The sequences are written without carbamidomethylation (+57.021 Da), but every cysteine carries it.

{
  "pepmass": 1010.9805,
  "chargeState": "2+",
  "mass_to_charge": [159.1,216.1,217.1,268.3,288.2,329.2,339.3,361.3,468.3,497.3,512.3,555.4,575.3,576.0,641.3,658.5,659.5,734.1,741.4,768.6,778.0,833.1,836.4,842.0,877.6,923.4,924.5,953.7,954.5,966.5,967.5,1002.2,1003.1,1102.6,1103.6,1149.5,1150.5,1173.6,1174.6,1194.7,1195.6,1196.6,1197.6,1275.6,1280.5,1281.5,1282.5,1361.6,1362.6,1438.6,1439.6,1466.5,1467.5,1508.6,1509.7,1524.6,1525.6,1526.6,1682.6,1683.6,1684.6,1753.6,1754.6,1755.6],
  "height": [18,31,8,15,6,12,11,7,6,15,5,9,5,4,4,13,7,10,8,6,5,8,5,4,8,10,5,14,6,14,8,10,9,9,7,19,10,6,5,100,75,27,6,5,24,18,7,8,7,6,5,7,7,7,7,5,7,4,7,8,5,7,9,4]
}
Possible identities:
1. DNTR(+10.01)PGANSPEMWSEAIK(+8.01) (99%)
Formula: C72[13C]12H131N19[15N]6O30S
Calculated monoisotopic mass: 2019.9439 Da
Error: +1.3 ppm
Bond coverage: 10 of 17
Species: Homo sapiens
Fragment annotation: 159.1 (immonium W), 268.3 (y2), 339.3 (y3), 468.3 (y4), 497.3 (b4), 555.4 (y5), 575.3 (b11 2+), 734.1 (b13 2+), 741.4 (y6), 836.4 (b8), 842.0 (b15 2+), 923.4 (b9), 924.5 (b9 M+1), 953.7 (y17 2+), 1002.2 (precursor-H2O 2+), 1149.5 (b11), 1150.5 (b11 M+1), 1280.5 (b12), 1281.5 (b12 M+1), 1524.6 (y14), 1682.6 (b15), 1683.6 (b15 M+1)

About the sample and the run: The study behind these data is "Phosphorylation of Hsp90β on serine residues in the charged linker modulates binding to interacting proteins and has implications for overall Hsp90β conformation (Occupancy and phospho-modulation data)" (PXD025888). The sample analysed here came from Homo sapiens. Analysis was carried out on Orbitrap Fusion. Fragment masses are of low resolution, good to about 0.5 m/z.